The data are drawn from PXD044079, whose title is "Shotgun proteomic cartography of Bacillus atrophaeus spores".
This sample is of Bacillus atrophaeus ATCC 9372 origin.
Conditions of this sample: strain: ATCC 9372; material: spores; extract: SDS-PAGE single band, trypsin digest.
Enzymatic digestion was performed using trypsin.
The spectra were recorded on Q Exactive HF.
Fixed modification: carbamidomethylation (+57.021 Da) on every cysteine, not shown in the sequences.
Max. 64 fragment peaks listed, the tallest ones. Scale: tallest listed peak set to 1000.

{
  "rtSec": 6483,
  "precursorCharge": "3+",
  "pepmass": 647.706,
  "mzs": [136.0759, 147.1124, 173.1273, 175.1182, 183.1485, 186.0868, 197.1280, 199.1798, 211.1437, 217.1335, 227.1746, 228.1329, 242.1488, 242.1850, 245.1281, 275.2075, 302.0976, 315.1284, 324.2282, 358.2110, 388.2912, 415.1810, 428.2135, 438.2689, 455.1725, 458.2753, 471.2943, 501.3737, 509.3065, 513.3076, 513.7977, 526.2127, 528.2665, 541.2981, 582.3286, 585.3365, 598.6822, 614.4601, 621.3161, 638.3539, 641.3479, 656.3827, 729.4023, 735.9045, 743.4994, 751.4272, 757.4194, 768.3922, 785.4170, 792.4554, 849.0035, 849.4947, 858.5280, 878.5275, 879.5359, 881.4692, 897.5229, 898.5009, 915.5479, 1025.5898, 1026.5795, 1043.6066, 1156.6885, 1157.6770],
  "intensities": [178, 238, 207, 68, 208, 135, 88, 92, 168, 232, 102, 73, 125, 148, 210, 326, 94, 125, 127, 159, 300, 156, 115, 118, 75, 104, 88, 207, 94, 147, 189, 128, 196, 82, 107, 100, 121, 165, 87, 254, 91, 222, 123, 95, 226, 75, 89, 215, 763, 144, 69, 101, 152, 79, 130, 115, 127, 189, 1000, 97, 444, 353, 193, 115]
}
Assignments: {"147.1124": "y1", "275.2075": "y2", "388.2912": "y3", "501.3737": "y4", "614.4601": "y5", "743.4994": "y6", "858.5280": "y7", "915.5479": "y8", "458.2753": "y8(2+)", "1043.6066": "y9", "1156.6885": "y10", "735.9045": "y13(2+)", "792.4554": "y14(2+)", "849.0035": "y15(2+)", "897.5229": "y16(2+)", "598.6822": "y16(3+)", "245.1281": "b2", "358.2110": "b3", "471.2943": "b4", "585.3365": "b5", "656.3827": "b6", "785.4170": "b7", "898.5009": "b8", "1025.5898": "y9-18", "513.3076": "y9-18(2+)", "513.7977": "y9-17(2+)", "768.3922": "b7-17", "881.4692": "b8-17", "217.1335": "a2", "757.4194": "a7", "183.1485": "internal-PL-28", "186.0868": "internal-NA", "199.1798": "internal-LL-28", "211.1437": "internal-PL", "227.1746": "internal-LL", "228.1329": "internal-LN", "242.1488": "internal-IQ", "242.1850": "internal-IK", "302.0976": "internal-GDE", "315.1284": "internal-NAE", "324.2282": "internal-PLL", "415.1810": "internal-GDEL", "428.2135": "internal-LNAE", "438.2689": "internal-PLLN", "509.3065": "internal-PLLNA", "638.3539": "internal-PLLNAE"}
Candidate: FPLLNAEIQGDELIIKK
Assignment confidence: confident
Modifications: none; Calculated monoisotopic mass: 1940.0983 Da; Intensity explained: 79%; Cleavages seen: 16 of 16; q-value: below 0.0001; Species: Bacillus atrophaeus; Neutral mass: 1940.096 Da; Residues the ladder does not order: none